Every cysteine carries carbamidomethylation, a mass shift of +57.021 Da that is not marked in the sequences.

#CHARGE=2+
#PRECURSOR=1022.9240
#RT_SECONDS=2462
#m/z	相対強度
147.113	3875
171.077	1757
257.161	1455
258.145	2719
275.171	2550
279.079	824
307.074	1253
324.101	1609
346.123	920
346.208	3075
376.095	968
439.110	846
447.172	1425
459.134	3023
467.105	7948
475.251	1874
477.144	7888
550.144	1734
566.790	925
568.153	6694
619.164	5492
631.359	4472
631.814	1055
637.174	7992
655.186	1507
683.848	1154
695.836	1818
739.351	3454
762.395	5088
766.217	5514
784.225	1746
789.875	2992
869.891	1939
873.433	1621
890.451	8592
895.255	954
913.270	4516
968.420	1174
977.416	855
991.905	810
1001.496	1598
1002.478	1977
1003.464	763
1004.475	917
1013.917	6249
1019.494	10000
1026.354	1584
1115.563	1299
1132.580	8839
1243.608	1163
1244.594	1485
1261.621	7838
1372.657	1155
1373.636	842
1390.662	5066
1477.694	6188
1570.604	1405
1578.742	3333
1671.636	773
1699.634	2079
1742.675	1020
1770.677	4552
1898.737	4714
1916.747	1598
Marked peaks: none
Possible sequences: no peptide assigned
Measured neutral mass: 2043.833 Da

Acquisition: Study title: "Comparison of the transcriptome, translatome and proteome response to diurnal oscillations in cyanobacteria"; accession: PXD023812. The specimen is from Synechocystis sp. PCC 6803 substr. GT-I. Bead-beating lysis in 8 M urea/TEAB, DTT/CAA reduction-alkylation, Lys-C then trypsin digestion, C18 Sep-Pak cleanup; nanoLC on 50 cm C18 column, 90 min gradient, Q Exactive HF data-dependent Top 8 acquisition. Sample conditions: strain: PCC 6803 substrain GT-I; material: cells; medium: BG-11; setting: turbidostat photobioreactor, artificial day-night light regime, 7% CO2. Protein digestion was performed with trypsin. Acquired on Q Exactive HF with HCD.